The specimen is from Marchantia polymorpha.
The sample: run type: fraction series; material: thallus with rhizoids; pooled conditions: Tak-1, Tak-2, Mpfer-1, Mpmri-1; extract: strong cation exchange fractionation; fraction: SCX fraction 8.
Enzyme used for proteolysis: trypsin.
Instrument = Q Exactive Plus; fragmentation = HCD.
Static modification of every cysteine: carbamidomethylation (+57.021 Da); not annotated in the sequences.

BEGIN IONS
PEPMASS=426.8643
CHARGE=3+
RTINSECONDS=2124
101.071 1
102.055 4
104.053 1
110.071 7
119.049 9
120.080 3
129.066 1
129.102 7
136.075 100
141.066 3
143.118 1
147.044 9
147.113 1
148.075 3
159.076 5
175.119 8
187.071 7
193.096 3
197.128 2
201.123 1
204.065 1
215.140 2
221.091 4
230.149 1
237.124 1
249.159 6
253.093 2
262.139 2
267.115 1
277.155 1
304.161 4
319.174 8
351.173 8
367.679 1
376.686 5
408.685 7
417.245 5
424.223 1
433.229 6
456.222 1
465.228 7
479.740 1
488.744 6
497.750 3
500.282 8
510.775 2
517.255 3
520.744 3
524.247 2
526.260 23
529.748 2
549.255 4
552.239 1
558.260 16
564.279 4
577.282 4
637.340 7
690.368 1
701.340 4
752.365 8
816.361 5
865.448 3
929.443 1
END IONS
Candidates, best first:
#1 YGEIDHM(ox)IER (confidence 99%)
Modified residues: oxidation on M7 | Precursor mass error: +0.0 ppm | Share of listed intensity explained: 78% | Bonds covered: 9 of 9 | Observed mass: 1277.571 Da | Stretches of unproven order: none
Fragment matches: imm. E (102.055) | imm. M (104.053) | imm. H (110.071) | imm. Y (136.075) | int GE-28 (159.076) | y1 (175.119) | int GE (187.071) | a2 (193.096) | b2 (221.091) | int DH (253.093) | y2 (304.161) | y5-64^2 (319.174) | y5^2 (351.173) | y6-64^2 (376.686) | y6^2 (408.685) | y3 (417.245) | y7-64^2 (433.229) | y7-18^2 (456.222) | y7^2 (465.228) | y8-64^2 (497.750) | y4-64 (500.282) | y8-18^2 (520.744) | y9-64^2 (526.260) | y8^2 (529.748) | y9-18^2 (549.255) | y9^2 (558.260) | y4 (564.279) | y5-64 (637.340) | y5 (701.340) | y6-64 (752.365) | y6 (816.361) | y7-64 (865.448) | y7 (929.443)